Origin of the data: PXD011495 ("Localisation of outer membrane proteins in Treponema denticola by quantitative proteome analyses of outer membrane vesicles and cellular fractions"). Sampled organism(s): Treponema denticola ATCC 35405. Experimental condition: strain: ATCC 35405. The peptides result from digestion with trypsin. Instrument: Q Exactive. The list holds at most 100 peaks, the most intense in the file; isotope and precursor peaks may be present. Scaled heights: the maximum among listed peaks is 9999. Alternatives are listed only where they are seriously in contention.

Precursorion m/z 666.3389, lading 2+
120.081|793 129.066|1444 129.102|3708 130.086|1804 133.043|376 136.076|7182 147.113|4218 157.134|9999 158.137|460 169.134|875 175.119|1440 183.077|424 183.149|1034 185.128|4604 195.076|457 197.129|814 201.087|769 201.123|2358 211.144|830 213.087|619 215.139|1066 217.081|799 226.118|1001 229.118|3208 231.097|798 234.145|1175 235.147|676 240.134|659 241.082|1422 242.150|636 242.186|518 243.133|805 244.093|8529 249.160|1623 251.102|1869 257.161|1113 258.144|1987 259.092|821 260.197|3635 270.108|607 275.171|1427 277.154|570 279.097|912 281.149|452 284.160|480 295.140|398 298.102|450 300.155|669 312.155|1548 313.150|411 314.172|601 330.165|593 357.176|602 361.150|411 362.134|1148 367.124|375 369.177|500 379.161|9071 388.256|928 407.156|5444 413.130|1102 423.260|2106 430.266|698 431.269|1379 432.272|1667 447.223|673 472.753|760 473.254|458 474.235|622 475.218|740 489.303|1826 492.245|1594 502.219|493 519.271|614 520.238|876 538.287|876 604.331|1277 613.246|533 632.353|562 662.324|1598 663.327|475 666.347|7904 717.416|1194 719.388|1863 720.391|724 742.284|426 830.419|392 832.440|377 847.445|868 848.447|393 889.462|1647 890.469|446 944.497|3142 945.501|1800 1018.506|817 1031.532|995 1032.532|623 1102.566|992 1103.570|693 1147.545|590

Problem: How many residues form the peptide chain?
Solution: Its length is 12 residues.

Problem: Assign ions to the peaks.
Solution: [(129.102, "y1-H2O"), (130.086, "y1-NH3"), (147.113, "y1"), (157.134, "a2"), (158.137, "a2 M+1"), (185.128, "b2"), (257.161, "y2-H2O"), (258.144, "y2-NH3"), (275.171, "y2"), (312.155, "internal LDT-H2O"), (314.172, "b3"), (330.165, "internal LDT"), (388.256, "y3"), (489.303, "y4"), (604.331, "y5"), (717.416, "y6"), (832.440, "y7"), (889.462, "y8"), (890.469, "y8 M+1"), (1018.506, "y9"), (1147.545, "y10")]

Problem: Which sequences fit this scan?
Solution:
* ALEEGDLDTLQK (confidence 99%)

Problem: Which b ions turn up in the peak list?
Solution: b2 and b3.